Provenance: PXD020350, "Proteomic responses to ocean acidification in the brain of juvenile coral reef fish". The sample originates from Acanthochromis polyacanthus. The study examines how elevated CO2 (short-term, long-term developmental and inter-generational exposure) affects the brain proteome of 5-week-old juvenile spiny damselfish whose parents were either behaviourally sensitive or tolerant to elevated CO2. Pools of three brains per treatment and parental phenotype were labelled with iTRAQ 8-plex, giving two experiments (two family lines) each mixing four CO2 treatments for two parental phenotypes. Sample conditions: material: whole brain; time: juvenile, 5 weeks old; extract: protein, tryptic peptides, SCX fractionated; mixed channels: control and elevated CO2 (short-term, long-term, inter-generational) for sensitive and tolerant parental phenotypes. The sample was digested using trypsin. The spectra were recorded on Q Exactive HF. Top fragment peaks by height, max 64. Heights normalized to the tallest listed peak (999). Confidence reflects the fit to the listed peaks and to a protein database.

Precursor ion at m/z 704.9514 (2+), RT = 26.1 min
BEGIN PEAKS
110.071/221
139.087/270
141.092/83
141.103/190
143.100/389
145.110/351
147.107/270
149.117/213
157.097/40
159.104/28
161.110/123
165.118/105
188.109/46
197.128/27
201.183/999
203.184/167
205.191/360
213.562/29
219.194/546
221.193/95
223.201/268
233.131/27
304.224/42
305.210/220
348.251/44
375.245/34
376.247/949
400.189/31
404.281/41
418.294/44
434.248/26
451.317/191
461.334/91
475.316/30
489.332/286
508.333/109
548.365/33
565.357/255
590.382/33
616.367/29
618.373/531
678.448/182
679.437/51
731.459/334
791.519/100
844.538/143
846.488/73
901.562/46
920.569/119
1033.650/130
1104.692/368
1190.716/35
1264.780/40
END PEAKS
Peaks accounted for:
mz,ion
305.21,whole tag
348.25,a_1
376.25,b_1
451.32,y_1
461.33,a_2
489.33,b_2
508.33,y_2
565.36,y_3
590.38,a_3
618.37,b_3
678.45,y_4
731.46,b_4
791.52,y_5
844.54,b_5
901.56,b_6
920.57,y_6
1033.65,y_7
Match: [+304.2054]-AIEILGGK[+304.2054], near certain
Modified residues: an iTRAQ 8-plex tag on the N-terminus and an iTRAQ 8-plex tag on K8
Calculated mass: 1407.8911 Da
Error: -2.0 ppm
Cleavages seen: 7 of 7
Protein match: Fumarate hydratase, mitochondrial (FH, A0A3Q1FPX0)
Protein positions: 117-124
Observed mass: 1407.888 Da
Residues the ladder does not order: none